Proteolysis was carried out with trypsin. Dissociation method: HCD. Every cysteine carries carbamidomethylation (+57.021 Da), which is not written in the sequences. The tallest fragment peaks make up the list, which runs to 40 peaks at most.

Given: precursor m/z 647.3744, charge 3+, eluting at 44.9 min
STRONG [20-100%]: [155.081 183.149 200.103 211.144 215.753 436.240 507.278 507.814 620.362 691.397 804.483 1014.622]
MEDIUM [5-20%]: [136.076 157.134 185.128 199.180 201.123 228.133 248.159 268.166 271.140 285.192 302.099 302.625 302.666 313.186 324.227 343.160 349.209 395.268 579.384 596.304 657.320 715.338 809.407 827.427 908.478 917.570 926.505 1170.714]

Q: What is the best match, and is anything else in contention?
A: GAAIATDGLGVPIIALASTTK
Confidence: 0.99

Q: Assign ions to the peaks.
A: PI-28 internal 183.149, y10 1014.622, y8 804.483, y7 691.397, PI internal 211.144, b3 200.103, y6 620.362, y5 507.278, y4 436.240, y10^2 507.814, a4 285.192, PII internal 324.227, y9 917.570, PIIA internal 395.268, AI-28 internal 157.134, y3 349.209, AI internal 185.128, b4 313.186, b10-18 809.407, y2 248.159, b11 926.505, b10 827.427, DGLG internal 343.160, b11-18 908.478, y12 1170.714, PIIALA internal 579.384, GLG internal 228.133, b8 657.320